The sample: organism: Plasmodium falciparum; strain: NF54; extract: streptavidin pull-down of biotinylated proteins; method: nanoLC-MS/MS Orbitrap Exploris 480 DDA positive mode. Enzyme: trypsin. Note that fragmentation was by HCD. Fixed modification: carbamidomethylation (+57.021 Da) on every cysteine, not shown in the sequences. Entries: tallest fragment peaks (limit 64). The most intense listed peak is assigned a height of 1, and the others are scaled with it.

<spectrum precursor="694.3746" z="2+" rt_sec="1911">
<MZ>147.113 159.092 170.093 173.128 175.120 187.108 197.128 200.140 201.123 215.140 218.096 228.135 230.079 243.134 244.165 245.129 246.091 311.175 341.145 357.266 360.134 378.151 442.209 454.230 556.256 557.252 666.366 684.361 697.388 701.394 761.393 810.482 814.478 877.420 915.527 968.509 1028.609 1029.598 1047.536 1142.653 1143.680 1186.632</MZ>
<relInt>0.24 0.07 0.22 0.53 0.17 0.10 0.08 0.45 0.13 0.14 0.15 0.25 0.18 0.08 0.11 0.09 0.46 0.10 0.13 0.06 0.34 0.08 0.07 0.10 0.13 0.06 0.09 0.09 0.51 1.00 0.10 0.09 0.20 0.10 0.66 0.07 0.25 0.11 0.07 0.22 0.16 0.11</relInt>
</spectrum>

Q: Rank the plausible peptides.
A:
1. NMNITIPITTNR (high)

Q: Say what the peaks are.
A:
701.39 → y6+
915.53 → y8+
246.09 → b2+
200.14 → int NI-CO
360.13 → b3+
228.14 → int NI
1028.61 → y9+
1142.65 → y10+
814.48 → y7+
175.12 → y1+
218.10 → a2+
215.14 → int IT
556.26 → b5-H2O+
684.36 → y6-NH3+
197.13 → int IT-H2O

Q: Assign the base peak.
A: Assignment for m/z 701.394: y6+, i.e. the last 6 residues (PITTNR), charge 1+.

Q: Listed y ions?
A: y1, y6, y7, y8, y9 and y10.